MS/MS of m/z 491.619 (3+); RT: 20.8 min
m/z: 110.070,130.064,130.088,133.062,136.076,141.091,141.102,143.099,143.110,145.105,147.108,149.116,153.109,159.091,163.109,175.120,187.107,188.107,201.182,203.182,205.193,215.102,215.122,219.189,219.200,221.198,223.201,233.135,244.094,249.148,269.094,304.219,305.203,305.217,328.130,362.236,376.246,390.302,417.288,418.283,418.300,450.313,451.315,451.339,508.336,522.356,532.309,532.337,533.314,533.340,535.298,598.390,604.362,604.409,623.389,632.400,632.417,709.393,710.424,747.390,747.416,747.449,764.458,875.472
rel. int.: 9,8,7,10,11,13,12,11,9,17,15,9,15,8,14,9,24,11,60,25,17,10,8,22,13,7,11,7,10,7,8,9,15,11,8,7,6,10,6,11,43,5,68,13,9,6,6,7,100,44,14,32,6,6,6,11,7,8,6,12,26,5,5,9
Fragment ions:
390.302,a1
418.300,b1
451.315,y1
533.314,b2
598.390,y2
604.409,a3
632.400,b3
709.393,y3-NH3
747.416,b4
875.472,b5
What it could be:
1) [+304.2054]-LDVDQFK[+304.2054] [0.98]
Molecular formula: C53[13C]14H109N15[15N]2O19 | Explained intensity: 33% | Bonds covered: 6 of 6 | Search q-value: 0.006 | Observed mass: 1471.835 Da | Order not fixed by the main ion series: none

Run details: Source species: Arachis hypogaea. Recorded for this sample: run type: fraction series; material: shell; extract: high-pH reversed-phase peptide fraction; itraq channels: mixed treatment conditions. Cleavage enzyme: trypsin. The instrument was TripleTOF 5600.